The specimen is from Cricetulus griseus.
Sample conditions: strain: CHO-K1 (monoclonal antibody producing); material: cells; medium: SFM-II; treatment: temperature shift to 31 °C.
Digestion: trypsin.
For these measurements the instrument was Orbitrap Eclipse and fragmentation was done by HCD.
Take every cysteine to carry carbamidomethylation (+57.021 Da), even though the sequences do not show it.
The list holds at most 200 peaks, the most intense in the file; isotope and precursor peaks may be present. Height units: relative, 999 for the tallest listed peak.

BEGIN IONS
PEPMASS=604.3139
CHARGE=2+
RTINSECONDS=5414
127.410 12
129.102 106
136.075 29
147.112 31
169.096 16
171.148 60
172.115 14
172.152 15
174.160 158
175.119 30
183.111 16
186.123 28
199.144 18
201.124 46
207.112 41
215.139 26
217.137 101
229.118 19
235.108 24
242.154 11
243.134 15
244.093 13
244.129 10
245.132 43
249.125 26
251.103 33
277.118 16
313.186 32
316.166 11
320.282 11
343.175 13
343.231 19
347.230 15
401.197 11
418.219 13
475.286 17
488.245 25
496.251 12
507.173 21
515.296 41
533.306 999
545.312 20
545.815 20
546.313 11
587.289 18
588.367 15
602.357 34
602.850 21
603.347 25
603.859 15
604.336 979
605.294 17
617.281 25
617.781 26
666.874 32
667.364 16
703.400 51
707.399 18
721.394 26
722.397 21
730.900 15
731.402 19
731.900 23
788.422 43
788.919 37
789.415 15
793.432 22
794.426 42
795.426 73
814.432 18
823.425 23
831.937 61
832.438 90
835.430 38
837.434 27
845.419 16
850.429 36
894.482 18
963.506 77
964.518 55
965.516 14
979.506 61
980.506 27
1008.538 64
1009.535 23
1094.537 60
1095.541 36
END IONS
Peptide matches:
* IDFEDIQSLK (confidence 90%)
PTMs: none; Theoretical neutral mass: 1206.6132 Da; Explained intensity: 13%; Stretches of unproven order: S8-L9
Fragment assignments: 129.102 y1-H2O, 147.112 y1, 201.124 a2, 229.118 b2, 347.230 y3, 475.286 y4, 588.367 y5, 703.400 y6, 814.432 y7-H2O, 832.438 y7, 979.506 y8, 980.506 y8 13C, 1094.537 y9, 1095.541 y9 13C